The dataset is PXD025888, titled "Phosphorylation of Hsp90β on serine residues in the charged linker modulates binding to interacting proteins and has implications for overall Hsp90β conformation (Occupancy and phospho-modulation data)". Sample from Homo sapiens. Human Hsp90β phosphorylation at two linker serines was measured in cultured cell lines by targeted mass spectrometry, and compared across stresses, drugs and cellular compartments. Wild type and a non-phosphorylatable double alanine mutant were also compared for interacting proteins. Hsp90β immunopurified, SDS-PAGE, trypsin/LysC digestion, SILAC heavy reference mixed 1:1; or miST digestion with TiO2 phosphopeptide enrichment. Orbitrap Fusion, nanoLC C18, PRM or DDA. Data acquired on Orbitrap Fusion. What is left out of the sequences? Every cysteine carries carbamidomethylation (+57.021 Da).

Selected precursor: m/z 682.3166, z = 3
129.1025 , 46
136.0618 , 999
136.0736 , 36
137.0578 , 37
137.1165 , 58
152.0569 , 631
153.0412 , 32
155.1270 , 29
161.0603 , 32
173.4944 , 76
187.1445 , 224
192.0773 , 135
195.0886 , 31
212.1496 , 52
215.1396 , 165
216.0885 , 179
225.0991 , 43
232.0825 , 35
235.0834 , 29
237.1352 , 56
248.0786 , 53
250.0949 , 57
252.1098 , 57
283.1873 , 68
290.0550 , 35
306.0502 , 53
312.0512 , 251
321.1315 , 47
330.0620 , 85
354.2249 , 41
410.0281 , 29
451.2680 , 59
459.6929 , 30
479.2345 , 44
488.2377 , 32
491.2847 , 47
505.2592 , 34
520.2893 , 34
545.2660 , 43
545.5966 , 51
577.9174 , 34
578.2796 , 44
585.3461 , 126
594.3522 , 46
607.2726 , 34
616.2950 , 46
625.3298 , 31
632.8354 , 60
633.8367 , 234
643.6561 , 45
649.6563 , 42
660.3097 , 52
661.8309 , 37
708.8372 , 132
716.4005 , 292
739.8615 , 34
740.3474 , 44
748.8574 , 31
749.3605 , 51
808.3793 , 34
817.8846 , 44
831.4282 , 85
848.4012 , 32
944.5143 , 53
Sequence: TLVHSSS(ph)DGHIDPQHAAGK(+8) (80%) / TLVHS(ph)SSDGHIDPQHAAGK(+8) (10%) / TLVHSS(ph)SDGHIDPQHAAGK(+8) (5%)
Same sequence; the site is what is uncertain.
Source protein: TGF-beta-activated kinase 1 and MAP3K7-binding protein 3 (TAB3, Q8N5C8) | Observed mass: 2043.928 Da
Annotation, taking the likeliest candidate:
ion	m/z
y1-H2O	137.1165
y1	155.1270
a2	187.1445
y2	212.1496
b2	215.1396
y3	283.1873
y4	354.2249
b4	451.2680
y5	491.2847
internal PQHAA	505.2592
b5-H2O	520.2893
y16^3+	577.9174
b12-H3PO4^2+	616.2950
b6	625.3298
precursor-H3PO4^3+	649.6563
y13-H3PO4^2+	661.8309
y7	716.4005
y15-H3PO4^2+	748.8574
y15-H3PO4^2+ isotope	749.3605
y8	831.4282
y9	944.5143